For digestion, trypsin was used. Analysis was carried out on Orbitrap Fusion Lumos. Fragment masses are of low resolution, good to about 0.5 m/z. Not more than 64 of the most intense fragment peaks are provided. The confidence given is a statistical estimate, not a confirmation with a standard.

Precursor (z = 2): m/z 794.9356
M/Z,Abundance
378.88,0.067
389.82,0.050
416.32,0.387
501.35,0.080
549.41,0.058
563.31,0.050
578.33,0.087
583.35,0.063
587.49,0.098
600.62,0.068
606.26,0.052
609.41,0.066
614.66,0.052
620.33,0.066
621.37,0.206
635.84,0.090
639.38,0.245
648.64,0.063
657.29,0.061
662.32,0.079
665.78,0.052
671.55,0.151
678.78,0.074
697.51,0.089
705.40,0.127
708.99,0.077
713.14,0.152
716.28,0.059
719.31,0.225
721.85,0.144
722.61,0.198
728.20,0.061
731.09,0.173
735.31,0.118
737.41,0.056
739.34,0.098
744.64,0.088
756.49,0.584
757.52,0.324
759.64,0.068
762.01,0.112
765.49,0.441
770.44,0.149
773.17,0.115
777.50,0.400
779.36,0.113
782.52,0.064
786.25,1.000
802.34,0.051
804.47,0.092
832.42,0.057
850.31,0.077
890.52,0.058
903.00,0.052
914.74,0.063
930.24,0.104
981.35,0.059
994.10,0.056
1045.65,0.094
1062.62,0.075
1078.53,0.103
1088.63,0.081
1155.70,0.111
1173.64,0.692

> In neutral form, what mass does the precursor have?
Mass (neutral) 1587.857 Da, computed as (m/z − 1.00728) × 2.

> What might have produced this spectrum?
1) QRTDSKESLKPATK - 99%

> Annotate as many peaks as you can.
y4	416.32
y6	657.29
y7	744.64
y10	1088.63
y13²⁺	731.09
b6	716.28
b9	1045.65
b10	1173.64
b10²⁺	587.49
b11²⁺	635.84
b12²⁺	671.55
y6-H2O	639.38
b10-H2O	1155.70
b4 or y9²⁺	501.35
b13²⁺ or y13-H2O²⁺	721.85
precursor-H2O²⁺	786.25

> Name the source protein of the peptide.
Microtubule-associated protein 1B (MAP1B, A0A6J0TBL4), residues 535 to 548.